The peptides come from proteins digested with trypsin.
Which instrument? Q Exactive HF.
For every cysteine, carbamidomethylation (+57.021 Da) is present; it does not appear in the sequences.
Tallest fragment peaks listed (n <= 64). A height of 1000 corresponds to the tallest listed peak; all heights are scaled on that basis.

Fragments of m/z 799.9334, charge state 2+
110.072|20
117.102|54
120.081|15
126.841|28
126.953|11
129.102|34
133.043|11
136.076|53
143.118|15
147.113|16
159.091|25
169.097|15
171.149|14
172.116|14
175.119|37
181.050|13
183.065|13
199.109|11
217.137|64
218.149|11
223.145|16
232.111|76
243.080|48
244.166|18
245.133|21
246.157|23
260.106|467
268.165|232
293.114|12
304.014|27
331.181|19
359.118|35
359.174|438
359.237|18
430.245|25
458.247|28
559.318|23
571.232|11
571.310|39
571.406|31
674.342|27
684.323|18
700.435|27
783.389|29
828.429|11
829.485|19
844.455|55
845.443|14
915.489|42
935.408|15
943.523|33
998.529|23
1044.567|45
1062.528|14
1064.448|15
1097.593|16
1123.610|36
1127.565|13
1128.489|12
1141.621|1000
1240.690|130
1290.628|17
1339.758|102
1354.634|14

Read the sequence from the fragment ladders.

From precursor m/z 799.9334 and charge 2+, the neutral mass comes to 1597.852 Da.

y series, reading in from the C-terminus, initial value water plus a proton (19.018):
y1 175.119: +156.101 = R
y2 246.157: +71.038 = A
y3 359.237: +113.080 = L/I
y(n) 700.435: +341.198 = a gap (residues unknown)
y(n) 829.485: +129.050 = E
y(n) 943.523: +114.038 = N
y(n) 1044.567: +101.044 = T
y(n) 1141.621: +97.054 = P
y(n) 1240.690: +99.069 = V
y(n) 1339.758: +99.068 = V
Last y ion to MH+: 259.10 = a gap that may be C(+57.02) + V, or M + Q (this step gives no order)

b series read N-terminus first; origin at a proton (1.007):
b2 260.106: +259.099 = a gap that may be C(+57.02) + V, or M + Q (this step gives no order)
b3 359.174: +99.068 = V
b4 458.247: +99.073 = V

Sequence with mass gaps: (259.099 Da)VVPTNE(341.198 Da)LAR. Each L may be isoleucine.

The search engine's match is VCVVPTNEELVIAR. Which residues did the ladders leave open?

259.099 = VC[+57.0215] (calculated 259.099)
341.198 = ELV (calculated 341.195)
The peptide's calculated mass is 1597.850 Da.

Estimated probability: 99%
Matched peaks:
ion	m/z
y1	175.12
y2	246.16
y3	359.24
y6	700.44
y7	829.49
y8	943.52
y9	1044.57
y10	1141.62
y10(2+)	571.31
y11	1240.69
y12	1339.76
b2	260.11
b3	359.17
b4	458.25
y10-18	1123.61
a2	232.11
a3	331.18
a4	430.25
PT internal	199.11
PTNEE internal	571.23
PTNEEL internal	684.32
imm C(cam)	133.04